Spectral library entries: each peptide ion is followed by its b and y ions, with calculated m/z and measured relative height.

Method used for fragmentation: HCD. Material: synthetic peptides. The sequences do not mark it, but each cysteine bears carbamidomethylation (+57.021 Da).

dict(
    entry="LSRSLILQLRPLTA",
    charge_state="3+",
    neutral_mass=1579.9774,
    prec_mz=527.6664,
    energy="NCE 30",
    msms={191.10: (150, "y2"), 201.12: (20, "b2"), 279.17: (20, "y5 2+"), 335.72: (50, "y6 2+"), 357.22: (20, "b3"), 392.26: (30, "b7 2+"), 399.75: (30, "y7 2+"), 401.24: (40, "y4"), 444.26: (30, "b4"), 456.29: (40, "y8 2+"), 557.34: (460, "y5"), 590.88: (220, "b10 2+"), 639.41: (30, "b11 2+"), 670.42: (999, "y6"), 695.95: (519, "b12 2+"), 734.45: (30, "y13 2+"), 746.47: (320, "b13 2+"), 783.51: (150, "b7"), 798.48: (400, "y7"), 911.57: (160, "y8")}
)

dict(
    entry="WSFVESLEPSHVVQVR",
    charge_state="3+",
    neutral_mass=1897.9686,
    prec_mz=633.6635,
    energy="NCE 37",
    msms={175.12: (110, "y1"), 274.12: (130, "b2"), 274.19: (40, "y2"), 369.22: (200, "y6 2+"), 402.25: (110, "y3"), 412.74: (100, "y7 2+"), 461.27: (340, "y8 2+"), 501.31: (290, "y4"), 525.79: (30, "y9 2+"), 582.33: (20, "y10 2+"), 600.38: (260, "y5"), 625.85: (50, "y11 2+"), 690.37: (30, "y12 2+"), 737.44: (120, "y6"), 739.90: (20, "y13 2+"), 813.44: (20, "y14 2+"), 824.47: (110, "y7"), 921.53: (999, "y8"), 1050.57: (180, "y9"), 1163.65: (60, "y10"), 1250.69: (90, "y11"), 1379.73: (70, "y12"), 1478.80: (10, "y13")}
)

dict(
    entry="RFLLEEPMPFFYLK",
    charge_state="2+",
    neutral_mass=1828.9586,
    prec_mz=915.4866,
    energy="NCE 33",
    msms={147.11: (490, "y1"), 260.20: (509, "y2"), 423.26: (340, "y3"), 443.25: (130, "b7 2+"), 530.34: (70, "b4"), 557.29: (350, "b9 2+"), 570.33: (180, "y4"), 630.83: (50, "b10 2+"), 659.39: (200, "b5"), 704.36: (270, "b11 2+"), 788.43: (430, "b6"), 814.45: (240, "y6"), 1016.52: (999, "b8"), 1042.54: (100, "y8"), 1171.59: (50, "y9"), 1260.64: (480, "b10"), 1407.71: (420, "b11"), 1570.78: (210, "b12"), 1683.86: (90, "b13")}
)

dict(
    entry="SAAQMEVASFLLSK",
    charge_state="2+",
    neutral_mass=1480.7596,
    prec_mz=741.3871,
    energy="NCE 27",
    msms={147.11: (70, "y1"), 159.08: (350, "b2"), 230.11: (280, "b3"), 234.14: (260, "y2"), 347.23: (200, "y3"), 358.17: (340, "b4"), 460.31: (120, "y4"), 489.21: (170, "b5"), 562.80: (40, "y10 2+"), 607.38: (110, "y5"), 618.26: (70, "b6"), 626.83: (100, "y11 2+"), 662.35: (60, "y12 2+"), 694.41: (400, "y6"), 717.32: (70, "b7"), 765.45: (729, "y7"), 788.36: (40, "b8"), 864.52: (599, "y8"), 875.39: (20, "b9"), 993.56: (859, "y9"), 1124.60: (999, "y10"), 1135.55: (20, "b11"), 1252.66: (120, "y11"), 1323.70: (70, "y12")}
)

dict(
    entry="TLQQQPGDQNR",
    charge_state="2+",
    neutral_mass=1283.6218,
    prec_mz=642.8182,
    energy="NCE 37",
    msms={175.12: (50, "y1"), 215.14: (110, "b2"), 289.16: (30, "y2"), 343.20: (80, "b3"), 343.66: (60, "y6 2+"), 417.22: (290, "y3"), 471.26: (40, "b4"), 532.25: (40, "y4"), 589.27: (80, "y5"), 686.32: (999, "y6"), 814.38: (130, "y7"), 942.44: (150, "y8"), 1070.50: (80, "y9")}
)

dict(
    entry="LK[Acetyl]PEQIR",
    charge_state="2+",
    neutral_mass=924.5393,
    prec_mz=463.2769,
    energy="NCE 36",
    msms={175.12: (100, "y1"), 284.20: (70, "b2"), 288.20: (20, "y2"), 321.68: (70, "y5 2+"), 406.73: (10, "y6 2+"), 416.26: (90, "y3"), 545.30: (70, "y4"), 642.36: (999, "y5"), 812.46: (20, "y6")}
)